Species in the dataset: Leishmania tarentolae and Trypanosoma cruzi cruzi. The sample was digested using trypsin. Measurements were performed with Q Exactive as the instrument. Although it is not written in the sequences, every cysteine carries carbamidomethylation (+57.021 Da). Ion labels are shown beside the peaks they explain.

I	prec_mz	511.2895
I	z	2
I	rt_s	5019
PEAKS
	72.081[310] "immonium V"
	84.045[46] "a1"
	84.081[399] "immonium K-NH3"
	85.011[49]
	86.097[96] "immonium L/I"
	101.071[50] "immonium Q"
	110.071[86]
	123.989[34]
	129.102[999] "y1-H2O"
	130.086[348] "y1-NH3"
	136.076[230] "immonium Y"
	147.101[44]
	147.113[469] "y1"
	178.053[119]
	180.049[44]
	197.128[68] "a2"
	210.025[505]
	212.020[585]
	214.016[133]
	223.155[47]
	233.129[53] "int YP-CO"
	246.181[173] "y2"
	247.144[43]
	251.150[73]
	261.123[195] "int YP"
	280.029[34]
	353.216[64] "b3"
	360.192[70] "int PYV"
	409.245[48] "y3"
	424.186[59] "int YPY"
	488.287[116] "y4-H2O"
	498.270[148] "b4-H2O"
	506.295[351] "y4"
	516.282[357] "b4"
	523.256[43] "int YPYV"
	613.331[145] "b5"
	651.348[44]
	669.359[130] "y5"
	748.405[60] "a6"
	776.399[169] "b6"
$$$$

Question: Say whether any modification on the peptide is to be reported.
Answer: Yes: cyclisation to pyroglutamate on the N-terminus.

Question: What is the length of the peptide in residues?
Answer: The peptide has 8 residues.

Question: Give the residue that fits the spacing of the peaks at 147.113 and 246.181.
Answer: The observed gap, 99.068, agrees with the residue mass of valine (V), 99.068.

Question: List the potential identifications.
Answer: {"[Gln->pyro-Glu]-QLKYPYVK": "99%"}

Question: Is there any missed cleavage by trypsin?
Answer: The number of missed sites is 1: after K3.

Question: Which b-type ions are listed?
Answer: b3, b4, b5 and b6.